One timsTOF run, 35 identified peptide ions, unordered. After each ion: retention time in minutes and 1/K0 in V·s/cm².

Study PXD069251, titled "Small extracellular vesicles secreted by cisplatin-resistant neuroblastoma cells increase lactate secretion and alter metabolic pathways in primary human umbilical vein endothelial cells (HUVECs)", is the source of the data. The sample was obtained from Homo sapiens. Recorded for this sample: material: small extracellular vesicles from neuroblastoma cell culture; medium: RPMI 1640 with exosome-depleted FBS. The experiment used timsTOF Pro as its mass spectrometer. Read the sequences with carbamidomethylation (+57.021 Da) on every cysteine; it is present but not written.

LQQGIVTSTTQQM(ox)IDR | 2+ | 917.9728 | 22.5 min | 1.104
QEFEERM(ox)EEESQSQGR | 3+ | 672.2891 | 10.5 min | 0.835
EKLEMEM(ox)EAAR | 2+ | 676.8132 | 12.6 min | 0.947
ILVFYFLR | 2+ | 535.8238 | 52.9 min | 0.877
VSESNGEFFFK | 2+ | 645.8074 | 32.0 min | 0.922
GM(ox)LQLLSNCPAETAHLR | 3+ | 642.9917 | 30.0 min | 0.911
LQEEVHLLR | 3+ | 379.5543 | 21.6 min | 0.745
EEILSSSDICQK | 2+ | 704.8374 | 22.9 min | 0.965
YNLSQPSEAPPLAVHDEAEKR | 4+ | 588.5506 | 23.5 min | 0.852
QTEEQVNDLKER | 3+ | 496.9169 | 11.0 min | 0.785
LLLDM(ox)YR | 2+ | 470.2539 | 28.3 min | 0.818
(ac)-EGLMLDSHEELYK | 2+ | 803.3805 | 29.9 min | 1.054
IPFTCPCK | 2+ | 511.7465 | 20.0 min | 0.831
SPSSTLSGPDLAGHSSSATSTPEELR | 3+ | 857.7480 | 25.6 min | 1.023
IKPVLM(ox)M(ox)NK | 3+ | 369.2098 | 10.9 min | 0.726
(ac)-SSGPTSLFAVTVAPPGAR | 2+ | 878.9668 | 45.7 min | 1.075
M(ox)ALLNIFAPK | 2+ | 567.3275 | 41.8 min | 0.895
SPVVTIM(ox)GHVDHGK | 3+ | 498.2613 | 13.2 min | 0.756
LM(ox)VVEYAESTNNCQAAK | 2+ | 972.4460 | 24.0 min | 1.119
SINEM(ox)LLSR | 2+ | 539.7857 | 22.6 min | 0.864
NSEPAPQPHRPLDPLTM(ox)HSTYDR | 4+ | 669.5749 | 18.5 min | 0.912
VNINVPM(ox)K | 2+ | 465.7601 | 17.9 min | 0.788
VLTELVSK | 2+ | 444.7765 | 22.3 min | 0.786
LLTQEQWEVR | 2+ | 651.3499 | 28.9 min | 0.935
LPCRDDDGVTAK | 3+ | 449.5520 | 10.6 min | 0.726
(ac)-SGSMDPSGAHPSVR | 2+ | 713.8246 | 9.8 min | 0.956
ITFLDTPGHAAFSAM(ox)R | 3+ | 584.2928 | 31.8 min | 0.811
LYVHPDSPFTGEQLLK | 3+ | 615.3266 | 35.9 min | 0.839
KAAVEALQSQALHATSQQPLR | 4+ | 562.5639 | 25.2 min | 0.832
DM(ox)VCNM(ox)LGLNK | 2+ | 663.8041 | 21.4 min | 0.934
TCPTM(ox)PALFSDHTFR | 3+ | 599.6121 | 29.1 min | 0.875
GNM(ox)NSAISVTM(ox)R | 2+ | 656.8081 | 13.8 min | 0.925
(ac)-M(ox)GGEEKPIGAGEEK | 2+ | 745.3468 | 12.3 min | 1.002
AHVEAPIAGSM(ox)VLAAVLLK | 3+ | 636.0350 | 46.9 min | 0.919
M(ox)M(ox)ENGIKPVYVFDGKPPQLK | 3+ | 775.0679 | 30.8 min | 1.016